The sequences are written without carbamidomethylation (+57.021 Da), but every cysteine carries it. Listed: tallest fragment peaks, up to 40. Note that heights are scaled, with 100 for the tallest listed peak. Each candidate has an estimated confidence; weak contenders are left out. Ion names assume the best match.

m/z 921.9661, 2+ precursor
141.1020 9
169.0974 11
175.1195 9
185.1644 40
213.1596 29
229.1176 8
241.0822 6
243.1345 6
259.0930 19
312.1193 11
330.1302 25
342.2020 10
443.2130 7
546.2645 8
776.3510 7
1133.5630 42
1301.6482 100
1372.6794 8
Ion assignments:
* 1301.6482 = y11
* 1133.5630 = y9
* 185.1644 = a2
* 213.1596 = b2
* 330.1302 = int. EEA
* 259.0930 = int. EE
* 169.0974 = int. AP
* 312.1193 = int. EEA-H2O
* 342.2020 = b3
* 175.1195 = y1
* 141.1020 = int. AP-CO
* 229.1176 = int. VE
* 546.2645 = y4
* 1372.6794 = y12
* 776.3510 = y6
* 241.0822 = int. EE-H2O
Sequences that fit:
1) LVEEAPAPFLTEEQNR (prob. 99%)
PTMs: none
Elemental formula: C81H127N21O28
Precursor mass error: +0.9 ppm
Intensity explained: 96%
Residues whose order the peaks leave open: L1-V2, P6-A7, P8-L10, T11-E12, E13-N15

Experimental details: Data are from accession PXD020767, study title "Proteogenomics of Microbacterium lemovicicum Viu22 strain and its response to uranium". Sample organism: Microbacterium sp. LEw-1055. The sample: strain: Viu22. Cleaved with trypsin. Mass spectrometer used: Q Exactive HF.